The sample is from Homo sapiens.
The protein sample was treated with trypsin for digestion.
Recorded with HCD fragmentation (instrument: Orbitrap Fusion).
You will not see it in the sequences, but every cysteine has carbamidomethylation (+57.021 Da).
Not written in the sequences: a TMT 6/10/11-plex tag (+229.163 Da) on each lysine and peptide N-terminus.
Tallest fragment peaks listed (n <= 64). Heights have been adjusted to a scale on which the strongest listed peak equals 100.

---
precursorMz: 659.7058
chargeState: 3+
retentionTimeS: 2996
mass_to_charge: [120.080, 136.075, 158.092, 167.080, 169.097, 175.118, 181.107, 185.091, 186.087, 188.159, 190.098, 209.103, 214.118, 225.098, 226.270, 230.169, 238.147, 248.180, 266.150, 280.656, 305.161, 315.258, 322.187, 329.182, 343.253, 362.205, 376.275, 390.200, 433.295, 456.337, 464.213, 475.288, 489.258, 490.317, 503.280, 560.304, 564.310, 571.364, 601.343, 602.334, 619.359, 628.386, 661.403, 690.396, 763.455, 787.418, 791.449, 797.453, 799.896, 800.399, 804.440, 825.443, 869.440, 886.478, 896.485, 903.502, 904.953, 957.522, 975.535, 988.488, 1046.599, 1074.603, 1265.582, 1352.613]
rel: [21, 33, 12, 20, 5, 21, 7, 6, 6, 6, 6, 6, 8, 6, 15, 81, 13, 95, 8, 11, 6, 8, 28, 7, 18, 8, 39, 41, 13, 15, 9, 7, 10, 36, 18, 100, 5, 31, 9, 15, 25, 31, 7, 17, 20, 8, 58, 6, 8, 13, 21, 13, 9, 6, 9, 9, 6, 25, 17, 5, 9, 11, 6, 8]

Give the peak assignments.
376.275 y1 +K | 490.317 y2 +N | 619.359 y3 +E | 690.396 y4 +A | 804.440 y5 +N | 903.502 y6 +V | 343.253 b1 +L | 456.337 b2 +I | 571.364 b3 +N(deam) | 628.386 b4 +G | 791.449 b5 +Y | 975.535 b7 +PS | 1074.603 b8 +V | 601.343 y3-H2O | 602.334 y3-NH3 | 787.418 y5-NH3 | 886.478 y6-NH3 | 957.522 b7-H2O | 315.258 a1 | 763.455 a5 | 1046.599 a8 | 136.075 immonium Y | 230.169 tag ion

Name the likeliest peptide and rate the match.
LIN(deam)GYPSVVNAENK (99%)

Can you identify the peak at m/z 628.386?
Peak m/z 628.386 -> b4: the first 4 residues (LING), charge 1+.

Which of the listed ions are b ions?
b1, b2, b3, b4, b5, b7 and b8.

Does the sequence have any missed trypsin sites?
Missed sites: 0.